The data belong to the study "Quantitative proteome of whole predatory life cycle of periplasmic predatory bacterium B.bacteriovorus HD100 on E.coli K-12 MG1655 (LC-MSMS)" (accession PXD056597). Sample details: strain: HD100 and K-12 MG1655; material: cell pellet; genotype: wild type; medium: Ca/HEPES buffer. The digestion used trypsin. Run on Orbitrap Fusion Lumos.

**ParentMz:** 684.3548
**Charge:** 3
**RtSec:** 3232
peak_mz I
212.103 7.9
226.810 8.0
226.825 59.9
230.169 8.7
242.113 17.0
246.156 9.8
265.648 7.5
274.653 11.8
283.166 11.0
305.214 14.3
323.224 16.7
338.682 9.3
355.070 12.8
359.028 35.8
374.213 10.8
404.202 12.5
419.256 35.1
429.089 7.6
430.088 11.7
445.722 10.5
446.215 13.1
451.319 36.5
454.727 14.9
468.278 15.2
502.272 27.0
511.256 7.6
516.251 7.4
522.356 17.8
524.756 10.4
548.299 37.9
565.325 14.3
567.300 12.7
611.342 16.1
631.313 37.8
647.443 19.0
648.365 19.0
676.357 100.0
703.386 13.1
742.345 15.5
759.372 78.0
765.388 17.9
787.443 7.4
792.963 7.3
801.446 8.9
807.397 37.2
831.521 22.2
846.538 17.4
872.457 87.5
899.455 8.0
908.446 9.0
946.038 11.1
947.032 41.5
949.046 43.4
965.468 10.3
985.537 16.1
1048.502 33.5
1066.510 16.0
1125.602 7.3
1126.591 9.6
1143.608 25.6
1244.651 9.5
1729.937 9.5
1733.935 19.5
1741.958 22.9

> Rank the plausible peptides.
(+304.21)-NEQMTGTILQEQQAR - 99%

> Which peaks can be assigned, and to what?
246.156 y2+ | 374.213 y3+ | 502.272 y4+ | 631.313 y5+ | 759.372 y6+ | 872.457 y7+ | 985.537 y8+ | 1143.608 y10+ | 1244.651 y11+ | 419.256 b1+ | 548.299 b2+ | 676.357 b3+ | 807.397 b4+ | 908.446 b5+ | 965.468 b6+ | 1066.510 b7+ | 742.345 y6-NH3+ | 1125.602 y10-H2O+ | 1126.591 y10-NH3+ | 1048.502 b7-H2O+ | 648.365 a3+ | 305.214 whole tag